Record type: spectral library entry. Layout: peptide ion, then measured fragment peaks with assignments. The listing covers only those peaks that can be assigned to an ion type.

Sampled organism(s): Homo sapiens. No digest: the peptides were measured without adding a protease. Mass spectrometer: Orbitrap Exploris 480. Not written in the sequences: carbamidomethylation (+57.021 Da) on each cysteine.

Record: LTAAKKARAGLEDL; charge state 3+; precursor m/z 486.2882
102.055	8	imm. E
132.102	38	y1
187.144	12	a2
197.129	7	b2-H2O
200.139	3	internal AK
215.139	10	b2
229.119	4	y2-H2O
247.129	19	y2
268.166	6	b3-H2O
480.283	5	precursor-H2O 3+
541.348	7	b11 2+
586.344	3	y11 2+
596.861	3	b12-H2O 2+
605.870	34	b12 2+
612.857	5	y12-H2O 2+
621.863	25	y12 2+
654.375	12	b13-H2O 2+
663.382	100	b13 2+
672.388	26	y13 2+
844.458	3	y8
972.548	3	y9
Est. probability: 99%

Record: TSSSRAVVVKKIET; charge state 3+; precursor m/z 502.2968
102.055	10	y1-H2O
120.066	33	y1
161.093	55	a2
171.078	6	b2-H2O
189.088	36	b2
231.098	11	y2-H2O
243.136	6	internal IE
295.650	6	b6 2+
345.183	12	b7 2+
359.230	10	y6 2+
408.766	11	y7 2+
468.613	19	y13 3+
490.290	26	y4
496.294	41	precursor-H2O 3+
572.351	6	b11 2+
590.286	14	b6
615.388	9	y11 2+
618.386	29	y5
628.889	13	b12 2+
649.895	10	y12-H2O 2+
658.901	100	y12 2+
684.406	6	b13-H2O 2+
689.360	34	b7
693.413	38	b13 2+
702.417	76	y13 2+
717.453	25	y6
788.429	25	b8
816.524	11	y7
887.503	9	b9
Est. probability: 99%

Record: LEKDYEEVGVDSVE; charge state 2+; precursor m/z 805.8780
102.055	14	imm. E
129.103	41	internal VG-CO
130.050	11	y1-H2O
136.076	13	imm. Y
148.061	56	y1
157.098	13	internal VG
159.113	16	internal SV-CO
187.108	20	internal SV
203.067	12	internal DS
215.140	15	a2
229.118	13	y2-H2O
243.135	19	b2
247.129	51	y2
272.125	17	internal GVD
284.125	35	internal VDS-H2O
302.135	16	internal VDS
334.163	11	y3
359.157	16	internal GVDS
449.189	18	y4
486.256	11	b4
532.253	18	b9 2+
581.784	17	b10 2+
605.282	26	y6
639.300	25	b11 2+
649.321	19	b5
673.812	44	b12-H2O 2+
682.819	35	b12 2+
704.347	20	y7
778.364	32	b6
833.393	11	y8
907.407	47	b7
1006.477	100	b8
1063.498	47	b9
1162.565	52	b10
1277.593	26	b11
1346.616	40	b12-H2O
1364.627	39	b12
Est. probability: 99%

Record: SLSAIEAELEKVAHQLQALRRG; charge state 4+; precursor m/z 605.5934
102.055	4	imm. E
131.082	6	internal SA-CO
159.077	5	internal SA
173.129	93	a2
201.124	26	b2
215.141	2	internal IE-CO
243.134	5	internal IE
270.145	4	b3-H2O
272.161	4	internal LSA
288.156	5	b3
314.170	2	internal AIE
341.183	5	b4-H2O
401.204	3	internal SAIE
539.821	2	y9 2+
540.321	3	y14 3+
575.335	5	y10 2+
601.091	8	precursor-H2O 4+
601.344	9	precursor-H2O 4+ isotope
624.863	5	y11 2+
650.031	24	y17 3+
687.726	32	y18 3+
711.404	19	y19 3+
740.414	100	y20 3+
753.439	12	y13 2+
809.980	13	y14 2+
874.503	12	y15 2+
910.022	18	y16 2+
965.540	3	y17-H2O 2+
974.541	25	y17 2+
1031.086	5	y18 2+
Est. probability: 99%